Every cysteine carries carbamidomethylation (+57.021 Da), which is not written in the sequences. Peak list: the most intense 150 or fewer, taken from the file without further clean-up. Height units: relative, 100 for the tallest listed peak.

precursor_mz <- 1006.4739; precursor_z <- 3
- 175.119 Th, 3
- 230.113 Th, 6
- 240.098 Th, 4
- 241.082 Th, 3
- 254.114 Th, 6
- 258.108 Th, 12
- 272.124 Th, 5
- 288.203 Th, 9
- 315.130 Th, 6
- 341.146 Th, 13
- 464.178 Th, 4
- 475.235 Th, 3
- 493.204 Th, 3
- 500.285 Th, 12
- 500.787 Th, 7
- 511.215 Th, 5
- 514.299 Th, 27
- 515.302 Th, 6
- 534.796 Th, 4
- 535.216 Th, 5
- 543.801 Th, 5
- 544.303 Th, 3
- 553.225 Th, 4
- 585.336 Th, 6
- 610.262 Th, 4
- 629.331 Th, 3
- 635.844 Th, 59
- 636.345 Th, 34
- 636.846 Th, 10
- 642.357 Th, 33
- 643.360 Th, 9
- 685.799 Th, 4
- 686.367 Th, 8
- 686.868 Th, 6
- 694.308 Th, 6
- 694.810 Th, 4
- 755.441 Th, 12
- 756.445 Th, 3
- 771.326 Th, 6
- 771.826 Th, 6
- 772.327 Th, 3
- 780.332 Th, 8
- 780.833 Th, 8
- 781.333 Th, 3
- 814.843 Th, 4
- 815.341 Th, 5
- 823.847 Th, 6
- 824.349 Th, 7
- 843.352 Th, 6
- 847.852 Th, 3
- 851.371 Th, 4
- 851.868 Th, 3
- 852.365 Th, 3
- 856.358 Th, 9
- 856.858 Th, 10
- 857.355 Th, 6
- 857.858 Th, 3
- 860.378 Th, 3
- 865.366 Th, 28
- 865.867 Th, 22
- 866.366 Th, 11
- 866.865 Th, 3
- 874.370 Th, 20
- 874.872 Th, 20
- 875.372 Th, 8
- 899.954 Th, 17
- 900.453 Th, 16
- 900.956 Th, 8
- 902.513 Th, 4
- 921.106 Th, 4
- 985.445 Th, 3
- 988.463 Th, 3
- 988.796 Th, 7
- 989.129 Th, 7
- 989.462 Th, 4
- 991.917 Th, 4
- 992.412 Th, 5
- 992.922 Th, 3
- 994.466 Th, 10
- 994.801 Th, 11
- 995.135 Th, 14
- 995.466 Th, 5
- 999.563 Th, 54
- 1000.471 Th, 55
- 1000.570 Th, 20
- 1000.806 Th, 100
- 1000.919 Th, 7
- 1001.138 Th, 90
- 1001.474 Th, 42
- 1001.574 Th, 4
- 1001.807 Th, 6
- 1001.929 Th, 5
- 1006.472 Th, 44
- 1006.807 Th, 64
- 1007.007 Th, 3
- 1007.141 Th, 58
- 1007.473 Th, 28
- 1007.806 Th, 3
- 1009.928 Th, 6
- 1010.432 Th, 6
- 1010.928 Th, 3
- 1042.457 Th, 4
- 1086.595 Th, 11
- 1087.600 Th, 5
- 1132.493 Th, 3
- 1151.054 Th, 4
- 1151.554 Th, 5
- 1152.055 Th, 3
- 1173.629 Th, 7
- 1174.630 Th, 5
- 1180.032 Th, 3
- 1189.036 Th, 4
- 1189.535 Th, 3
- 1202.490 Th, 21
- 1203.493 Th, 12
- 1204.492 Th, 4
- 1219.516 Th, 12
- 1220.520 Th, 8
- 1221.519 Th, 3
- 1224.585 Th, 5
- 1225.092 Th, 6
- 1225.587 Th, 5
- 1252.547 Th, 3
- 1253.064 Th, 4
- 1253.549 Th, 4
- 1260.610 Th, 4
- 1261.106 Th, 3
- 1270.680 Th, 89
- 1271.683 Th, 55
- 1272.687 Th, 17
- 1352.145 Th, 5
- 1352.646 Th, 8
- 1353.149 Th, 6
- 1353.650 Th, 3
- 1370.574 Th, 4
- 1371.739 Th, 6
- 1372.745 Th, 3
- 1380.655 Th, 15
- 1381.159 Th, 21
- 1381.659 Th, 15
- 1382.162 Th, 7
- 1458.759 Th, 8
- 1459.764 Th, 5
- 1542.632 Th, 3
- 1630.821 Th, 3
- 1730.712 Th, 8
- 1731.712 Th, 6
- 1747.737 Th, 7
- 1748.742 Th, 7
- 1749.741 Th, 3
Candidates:
1) QEGPSAFREGCPAGDSTPSSPFLGAPELR - 0.99
PTMs: only the fixed ones; Formula: C129H197N37O45S; Theoretical neutral mass: 3016.3985 Da; Backbone bonds with an ion: 19 of 28; Observed mass: 3016.400 Da
Fragment assignments: y1 (175.119), a2 (230.113), b2-H2O (240.098), b2-NH3 (241.082), internal-PSS-H2O (254.114), b2 (258.108), internal-PSS (272.124), y2 (288.203), b3 (315.130), internal-PAGD (341.146), y9++ (500.285), y9++ 13C (500.787), y4 (514.299), y4 13C (515.302), y10-H2O++ (534.796), y10++ (543.801), y10++ 13C (544.303), b6-NH3 (553.225), y5 (585.336), b11++ (610.262), internal-PSSPFL (629.331), y12++ (635.844), y12++ 13C (636.345), y12++ 13C2 (636.846), y6 (642.357), y6 13C (643.360), b13-NH3++ (685.799), y13++ (686.367), y13++ 13C (686.868), b13++ (694.308), b13++ 13C (694.810), y7 (755.441), y7 13C (756.445), b15-H2O++ (771.326), b15-H2O++ 13C (771.826), b15-H2O++ 13C2 (772.327), b15++ (780.332), b15++ 13C (780.833), b15++ 13C2 (781.333), b16-H2O++ (814.843), b16-NH3++ (815.341), b16++ (823.847), b16++ 13C (824.349), b17-H2O++ (865.366), b17-H2O++ 13C (865.867), b17-H2O++ 13C2 (866.366), b17-H2O++ 13C3 (866.865), b17++ (874.370), b17++ 13C (874.872), b17++ 13C2 (875.372), y18++ (899.954), y18++ 13C (900.453), y18++ 13C2 (900.956), y8 (902.513), b9-NH3 (985.445), y9 (999.563), prec-H2O+++ (1000.471), y9 13C (1000.570), prec-H2O+++ 13C (1000.806), b20-H2O++ (1000.919), prec-H2O+++ 13C2 (1001.138), prec-H2O+++ 13C3 (1001.474), prec+++ (1006.472), prec+++ 13C (1006.807), prec+++ 13C2 (1007.141), prec+++ 13C3 (1007.473), b20++ (1009.928), b20++ 13C (1010.432), b20++ 13C2 (1010.928), b10-NH3 (1042.457), y10 (1086.595), y10 13C (1087.600), y22++ (1151.054), y22++ 13C (1151.554), y22++ 13C2 (1152.055), y11 (1173.629), y11 13C (1174.630), b11-NH3 (1202.490), b11-NH3 13C (1203.493), b11-NH3 13C2 (1204.492), b11 (1219.516), b11 13C (1220.520), b11 13C2 (1221.519), y23++ (1224.585), y23++ 13C (1225.092), y23++ 13C2 (1225.587), y12 (1270.680), y12 13C (1271.683), y12 13C2 (1272.687), y26++ (1352.145), y26++ 13C (1352.646), y26++ 13C2 (1353.149), y26++ 13C3 (1353.650), b13-NH3 (1370.574), y13 (1371.739), y13 13C (1372.745), y27++ (1380.655), y27++ 13C (1381.159), y27++ 13C2 (1381.659), y27++ 13C3 (1382.162), y14 (1458.759), y14 13C (1459.764), b15-NH3 (1542.632), y16 (1630.821), b17-NH3 (1730.712), b17-NH3 13C (1731.712), b17 (1747.737), b17 13C (1748.742), b17 13C2 (1749.741)

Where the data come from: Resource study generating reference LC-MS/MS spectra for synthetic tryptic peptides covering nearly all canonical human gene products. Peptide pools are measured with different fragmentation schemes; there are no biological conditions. Fragmentation type: HCD. The peptides are synthetic standards.